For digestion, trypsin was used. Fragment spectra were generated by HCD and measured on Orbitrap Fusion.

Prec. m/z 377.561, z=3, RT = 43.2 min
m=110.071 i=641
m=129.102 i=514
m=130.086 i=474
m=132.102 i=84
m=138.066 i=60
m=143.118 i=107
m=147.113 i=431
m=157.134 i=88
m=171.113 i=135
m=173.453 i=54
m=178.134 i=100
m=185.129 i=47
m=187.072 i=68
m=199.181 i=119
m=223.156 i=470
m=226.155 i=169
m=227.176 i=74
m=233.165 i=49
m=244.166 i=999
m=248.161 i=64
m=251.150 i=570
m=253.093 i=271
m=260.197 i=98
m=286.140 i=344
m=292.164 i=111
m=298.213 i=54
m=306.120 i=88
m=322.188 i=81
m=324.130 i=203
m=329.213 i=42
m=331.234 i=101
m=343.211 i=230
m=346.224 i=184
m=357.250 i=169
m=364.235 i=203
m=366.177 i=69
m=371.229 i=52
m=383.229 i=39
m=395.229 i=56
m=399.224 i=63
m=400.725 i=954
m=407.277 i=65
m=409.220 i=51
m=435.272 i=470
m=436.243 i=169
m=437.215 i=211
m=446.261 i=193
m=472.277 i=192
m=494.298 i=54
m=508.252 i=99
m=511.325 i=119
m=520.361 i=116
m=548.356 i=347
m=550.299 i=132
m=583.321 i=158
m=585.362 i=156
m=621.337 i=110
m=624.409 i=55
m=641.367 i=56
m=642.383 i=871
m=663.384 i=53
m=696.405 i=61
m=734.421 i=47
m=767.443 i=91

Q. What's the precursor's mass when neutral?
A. Applying (m/z − 1.00728) × 3 yields 1129.661 Da.

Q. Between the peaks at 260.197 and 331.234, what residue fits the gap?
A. The gap equals 71.037 and corresponds to alanine (A), which has a residue mass of 71.037.

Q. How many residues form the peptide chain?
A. The peptide is 10 residues long.

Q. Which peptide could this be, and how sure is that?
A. HLLALHDALK
Confidence: 85%
Could also be: HLIALHDALK, probability 15%

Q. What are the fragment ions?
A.
147.113  y1
260.197  y2
331.234  y3
446.261  y4
583.321  y5
292.164  y5(2+)
696.405  y6
767.443  y7
251.150  b2
364.235  b3
435.272  b4
548.356  b5
343.211  b6(2+)
400.725  b7(2+)
436.243  b8(2+)
129.102  y1-H2O
130.086  y1-NH3
346.224  b3-H2O
223.156  a2
407.277  a4
520.361  a5
157.134  internal LA-CO
185.129  internal LA
187.072  internal DA
199.181  internal LL-CO
227.176  internal LL
253.093  internal HD
298.213  internal LLA
322.188  internal ALH
324.130  internal HDA
366.177  internal LHD
437.215  internal ALHD
110.071  immonium H

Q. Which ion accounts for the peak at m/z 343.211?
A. The signal at m/z 343.211 is annotated b6(2+): the first 6 residues (HLLALH), charge 2+.

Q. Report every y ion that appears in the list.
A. y1, y2, y3, y4, y5, y6 and y7.

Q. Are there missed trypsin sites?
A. Count: 0.